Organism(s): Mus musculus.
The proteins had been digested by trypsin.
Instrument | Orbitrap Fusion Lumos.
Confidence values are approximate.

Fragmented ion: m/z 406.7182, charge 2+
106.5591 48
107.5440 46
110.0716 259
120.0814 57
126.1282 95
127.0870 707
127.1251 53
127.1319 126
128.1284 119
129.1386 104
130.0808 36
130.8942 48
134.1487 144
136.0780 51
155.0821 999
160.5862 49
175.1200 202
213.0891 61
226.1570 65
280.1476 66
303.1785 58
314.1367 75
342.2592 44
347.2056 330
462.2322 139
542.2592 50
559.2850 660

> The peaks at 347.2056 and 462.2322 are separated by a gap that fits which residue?
With a residue mass of 115.0269, aspartate (D) matches the gap of 115.0266.

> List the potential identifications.
GPVPDTAR - 99%

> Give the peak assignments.
a2 at 127.0870 | b2 at 155.0821 | y1 at 175.1200 | internal-PD at 213.0891 | a3 at 226.1570 | y5++ at 280.1476 | internal-PDT at 314.1367 | y3 at 347.2056 | y4 at 462.2322 | y5-NH3 at 542.2592 | y5 at 559.2850

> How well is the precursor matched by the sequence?
Error in ppm: +3.7 (calculated m/z 406.7167).

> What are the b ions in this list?
b2.